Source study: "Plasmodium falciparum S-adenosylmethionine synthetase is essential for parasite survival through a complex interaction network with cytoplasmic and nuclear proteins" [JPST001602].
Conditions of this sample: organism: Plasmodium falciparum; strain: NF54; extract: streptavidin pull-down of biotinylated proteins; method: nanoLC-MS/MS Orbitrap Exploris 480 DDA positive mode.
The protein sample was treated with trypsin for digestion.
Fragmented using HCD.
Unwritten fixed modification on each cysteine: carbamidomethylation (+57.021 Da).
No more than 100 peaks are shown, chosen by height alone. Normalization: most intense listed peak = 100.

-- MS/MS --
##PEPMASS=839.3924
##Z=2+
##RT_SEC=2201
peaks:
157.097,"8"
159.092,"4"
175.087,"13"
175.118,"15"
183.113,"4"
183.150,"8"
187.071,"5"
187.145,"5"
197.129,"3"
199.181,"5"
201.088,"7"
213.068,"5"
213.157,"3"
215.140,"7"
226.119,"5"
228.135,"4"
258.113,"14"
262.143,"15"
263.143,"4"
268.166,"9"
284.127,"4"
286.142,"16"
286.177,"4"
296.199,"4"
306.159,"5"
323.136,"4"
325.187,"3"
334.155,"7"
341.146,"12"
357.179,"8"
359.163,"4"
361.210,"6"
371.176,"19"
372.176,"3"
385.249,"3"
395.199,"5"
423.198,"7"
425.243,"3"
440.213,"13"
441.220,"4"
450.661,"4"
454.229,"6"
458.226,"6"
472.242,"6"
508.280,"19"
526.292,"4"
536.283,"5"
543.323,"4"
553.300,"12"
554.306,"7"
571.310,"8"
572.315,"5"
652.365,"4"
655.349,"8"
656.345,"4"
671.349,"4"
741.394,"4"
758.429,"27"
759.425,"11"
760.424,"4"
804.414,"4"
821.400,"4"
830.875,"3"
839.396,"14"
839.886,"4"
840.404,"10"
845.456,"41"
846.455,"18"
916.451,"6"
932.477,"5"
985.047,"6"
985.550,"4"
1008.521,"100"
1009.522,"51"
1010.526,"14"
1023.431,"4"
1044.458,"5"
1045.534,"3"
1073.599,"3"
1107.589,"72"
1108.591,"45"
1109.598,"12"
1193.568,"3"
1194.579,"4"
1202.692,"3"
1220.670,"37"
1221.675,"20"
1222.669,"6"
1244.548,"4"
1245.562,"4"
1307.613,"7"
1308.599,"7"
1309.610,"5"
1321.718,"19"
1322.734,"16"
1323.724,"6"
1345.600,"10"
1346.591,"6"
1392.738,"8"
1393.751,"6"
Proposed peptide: CPINNYNFFFVDK
Posterior probability: 90%
Modified residues: only the fixed ones
Theoretical neutral mass: 1676.7657 Da
Error: +2.7 ppm
Matched intensity: 11%
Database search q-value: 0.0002
Measured neutral mass: 1676.770 Da
Peak annotations: 262.14 y2, 361.21 y3, 371.18 b3, 372.18 b3 M+1, 508.28 y4, 655.35 y5, 830.88 prec-NH3(2+), 839.40 prec(2+), 916.45 y7, 1023.43 b8, 1193.57 y9, 1194.58 y9 M+1, 1307.61 y10
Probably co-isolated: VGEATLVYSPIMLER/2 at m/z 839.45, with 157.10 b2, 175.12 y1, 286.14 b3, 357.18 b4, 458.23 b5, 571.31 b6, 758.43 y6, 845.46 y7, 1008.52 y8, 1107.59 y9, 1220.67 y10, 1321.72 y11